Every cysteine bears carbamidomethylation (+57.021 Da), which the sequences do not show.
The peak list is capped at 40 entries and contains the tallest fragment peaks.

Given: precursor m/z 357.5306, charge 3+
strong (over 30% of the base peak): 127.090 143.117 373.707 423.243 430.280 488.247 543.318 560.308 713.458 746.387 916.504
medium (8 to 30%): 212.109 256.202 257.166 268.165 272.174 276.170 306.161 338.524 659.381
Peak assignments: 276.170 = y2 +TR; 423.243 = y3 +F; 560.308 = y4 +H; 659.381 = y5 +V; 746.387 = y6 +S; 373.707 = y6^2+; 916.504 = y8 +GI; 338.524 = y9^3+ +P; 212.109 = b3 +GPG; 127.090 = a2
ID: GPGISVHFTR
Estimated confidence: 90%
Other candidates: none in contention
Chemical formula: C48H75N15O13
Explained intensity: 57%
Protein match: Cytochrome P450 7B1 (Cyp7b1, Q60991)
Species: Mus musculus
Observed mass: 1069.570 Da
Residues whose order the peaks leave open: T9-R10

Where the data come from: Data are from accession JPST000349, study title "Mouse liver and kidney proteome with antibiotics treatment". The sample was prepared from Mus musculus. The study asks how dysbiosis (altered gut flora, for example after antibiotic treatment) changes protein levels in mouse liver and kidney, focusing on drug-metabolizing enzymes and transporters relevant to pharmacokinetics. Proteins were cut into peptides with trypsin. Note that the instrument was TripleTOF 5600.